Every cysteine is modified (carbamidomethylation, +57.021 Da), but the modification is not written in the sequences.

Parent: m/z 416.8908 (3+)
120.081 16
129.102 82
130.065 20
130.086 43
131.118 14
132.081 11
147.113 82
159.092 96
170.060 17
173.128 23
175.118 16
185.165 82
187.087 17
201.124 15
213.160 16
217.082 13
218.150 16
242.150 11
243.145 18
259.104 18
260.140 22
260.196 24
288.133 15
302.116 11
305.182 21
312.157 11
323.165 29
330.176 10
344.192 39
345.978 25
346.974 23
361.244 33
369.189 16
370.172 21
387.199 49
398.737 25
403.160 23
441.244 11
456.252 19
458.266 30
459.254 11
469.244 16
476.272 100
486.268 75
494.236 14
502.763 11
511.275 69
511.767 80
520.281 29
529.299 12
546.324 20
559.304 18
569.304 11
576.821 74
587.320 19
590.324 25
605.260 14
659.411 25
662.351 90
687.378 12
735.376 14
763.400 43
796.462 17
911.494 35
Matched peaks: 147.11 y1, 260.20 y2, 361.24 y3, 476.27 y4, 662.35 y5, 763.40 y6, 243.15 b2, 330.18 b3, 387.20 b4, 486.27 b5, 587.32 b6, 129.10 y1-H2O, 130.09 y1-NH3, 458.27 y4-H2O, 323.17 y5-NH3++, 369.19 b4-H2O, 370.17 b4-NH3, 469.24 b5-NH3, 569.30 b6-H2O, 173.13 int VT-CO, 201.12 int VT, 217.08 int DT, 259.10 int NSG, 260.14 int TW-CO, 288.13 int TW, 302.12 int WD, 403.16 int TWD, 159.09 Imm-W
Candidate peptides:
- KNSGVTWDTLK | confident
Calculated monoisotopic mass: 1247.6510 Da
Bond coverage: 9 of 10
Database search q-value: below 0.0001
Observed mass: 1247.651 Da
Stretches of unproven order: K1-N2

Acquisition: The sample was obtained from Dicentrarchus labrax. Recorded for this sample: material: blood serum. Enzyme: trypsin. Analysis was carried out on Orbitrap Exploris 480.